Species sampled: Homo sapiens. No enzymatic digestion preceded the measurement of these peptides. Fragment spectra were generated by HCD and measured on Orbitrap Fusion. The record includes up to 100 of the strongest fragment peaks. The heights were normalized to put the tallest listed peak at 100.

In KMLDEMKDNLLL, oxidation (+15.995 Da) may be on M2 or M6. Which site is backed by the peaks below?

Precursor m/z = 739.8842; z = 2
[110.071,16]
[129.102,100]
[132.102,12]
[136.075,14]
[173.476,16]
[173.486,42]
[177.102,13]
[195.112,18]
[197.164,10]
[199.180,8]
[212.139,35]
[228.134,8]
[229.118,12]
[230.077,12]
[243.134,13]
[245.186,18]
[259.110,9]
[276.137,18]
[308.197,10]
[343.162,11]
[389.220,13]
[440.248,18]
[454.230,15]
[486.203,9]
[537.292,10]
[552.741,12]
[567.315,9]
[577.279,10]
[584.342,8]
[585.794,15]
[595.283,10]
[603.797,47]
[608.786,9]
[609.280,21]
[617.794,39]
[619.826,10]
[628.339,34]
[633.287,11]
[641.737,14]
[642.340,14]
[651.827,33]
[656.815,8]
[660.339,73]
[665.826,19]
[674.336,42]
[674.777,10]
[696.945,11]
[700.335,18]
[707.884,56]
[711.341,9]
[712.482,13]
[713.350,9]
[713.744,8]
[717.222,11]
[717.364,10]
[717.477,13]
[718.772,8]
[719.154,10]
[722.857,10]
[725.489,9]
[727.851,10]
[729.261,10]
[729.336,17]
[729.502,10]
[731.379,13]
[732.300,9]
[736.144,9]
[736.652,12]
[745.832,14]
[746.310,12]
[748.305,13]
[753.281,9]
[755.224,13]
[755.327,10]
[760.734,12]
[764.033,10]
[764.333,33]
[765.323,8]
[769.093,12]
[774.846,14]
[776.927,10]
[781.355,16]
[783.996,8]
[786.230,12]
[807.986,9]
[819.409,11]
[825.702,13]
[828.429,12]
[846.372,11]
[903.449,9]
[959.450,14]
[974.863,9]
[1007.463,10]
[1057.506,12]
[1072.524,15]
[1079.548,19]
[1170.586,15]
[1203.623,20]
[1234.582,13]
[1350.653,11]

Compatible with b2 at 276.137, b3 at 389.220 and y10 at 1203.623: M2. Not compatible: M6. Modified at M2: KM(ox)LDEMKDNLLL.

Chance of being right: 99%
Ions assigned: y1 (132.102) | b2-CH4SO (212.139) | y2 (245.186) | b2-NH3 (259.110) | b2 (276.137) | int(DNL) (343.162) | b3 (389.220) | b4-CH4SO (440.248) | b9-NH3++ (552.741) | b10-H2O++ (608.786) | b10-NH3++ (609.280) | b10++ (617.794) | b5 (633.287) | b11-NH3++ (665.826) | b11++ (674.336) | b6-CH4SO (700.335) | precursor-CH4SO++ (707.884) | precursor-NH3++ (731.379) | b6-H2O (746.310) | b6 (764.333) | b7-CH4SO (828.429) | b8 (1007.463) | y9-H2O (1072.524) | b10-CH4SO (1170.586) | y10 (1203.623) | b10 (1234.582) | y11 (1350.653)